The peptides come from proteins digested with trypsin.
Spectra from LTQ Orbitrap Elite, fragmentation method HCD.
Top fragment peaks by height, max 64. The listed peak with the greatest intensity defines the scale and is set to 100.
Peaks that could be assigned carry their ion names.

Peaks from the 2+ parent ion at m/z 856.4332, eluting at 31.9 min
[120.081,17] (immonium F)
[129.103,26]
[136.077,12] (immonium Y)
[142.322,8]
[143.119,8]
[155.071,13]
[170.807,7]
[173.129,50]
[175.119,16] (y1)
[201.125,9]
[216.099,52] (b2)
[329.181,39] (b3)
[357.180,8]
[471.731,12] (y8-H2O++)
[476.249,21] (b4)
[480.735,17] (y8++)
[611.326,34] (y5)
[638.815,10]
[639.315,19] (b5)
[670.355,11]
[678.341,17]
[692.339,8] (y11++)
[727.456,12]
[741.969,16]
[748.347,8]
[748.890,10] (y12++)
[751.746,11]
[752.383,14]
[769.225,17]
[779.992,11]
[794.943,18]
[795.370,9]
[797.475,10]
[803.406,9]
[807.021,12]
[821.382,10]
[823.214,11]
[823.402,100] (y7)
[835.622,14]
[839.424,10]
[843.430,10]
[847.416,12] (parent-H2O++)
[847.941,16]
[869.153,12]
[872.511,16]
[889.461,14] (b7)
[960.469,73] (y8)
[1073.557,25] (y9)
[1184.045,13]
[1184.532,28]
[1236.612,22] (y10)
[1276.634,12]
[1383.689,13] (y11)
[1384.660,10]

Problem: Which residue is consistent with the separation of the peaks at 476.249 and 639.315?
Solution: The gap is 163.066, which matches tyrosine (Y), residue mass 163.063.

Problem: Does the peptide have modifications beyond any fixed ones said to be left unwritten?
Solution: None.

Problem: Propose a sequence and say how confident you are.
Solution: SQLFYIHPDNPQPR
Posterior probability: 99%
Other possibilities: -